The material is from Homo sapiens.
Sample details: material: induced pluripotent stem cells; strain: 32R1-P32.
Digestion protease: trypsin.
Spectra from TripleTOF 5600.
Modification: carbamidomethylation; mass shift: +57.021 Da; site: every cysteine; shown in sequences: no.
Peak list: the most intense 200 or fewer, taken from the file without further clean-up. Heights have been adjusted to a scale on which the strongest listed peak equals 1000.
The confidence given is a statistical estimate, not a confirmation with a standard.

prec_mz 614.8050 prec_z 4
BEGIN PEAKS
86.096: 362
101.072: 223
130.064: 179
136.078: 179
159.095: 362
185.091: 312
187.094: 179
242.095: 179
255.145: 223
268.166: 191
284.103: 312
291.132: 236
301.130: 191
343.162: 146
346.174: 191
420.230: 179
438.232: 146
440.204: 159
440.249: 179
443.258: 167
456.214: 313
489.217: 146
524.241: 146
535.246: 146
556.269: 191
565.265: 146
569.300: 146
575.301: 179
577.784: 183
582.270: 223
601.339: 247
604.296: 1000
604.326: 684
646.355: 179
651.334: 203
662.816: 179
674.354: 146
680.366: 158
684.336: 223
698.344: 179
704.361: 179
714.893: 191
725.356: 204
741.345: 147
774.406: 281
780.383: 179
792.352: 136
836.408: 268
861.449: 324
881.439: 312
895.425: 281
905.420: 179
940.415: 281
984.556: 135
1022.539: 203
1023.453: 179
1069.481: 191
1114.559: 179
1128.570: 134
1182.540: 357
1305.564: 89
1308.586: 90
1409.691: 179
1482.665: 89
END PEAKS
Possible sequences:
* TGPFAEHSNQLWNISAVPSWSK: high
Mass error: -0.5 ppm
Backbone bonds with an ion: 6 of 21
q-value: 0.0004
Species: Homo sapiens
Identified fragments: 420.23 is y3, 774.41 is y7, 861.45 is y8, 1069.48 is b10, 535.25 is b10^2, 1182.54 is b11, 1482.67 is b13, 86.10 is L/I immonium, 101.07 is Q immonium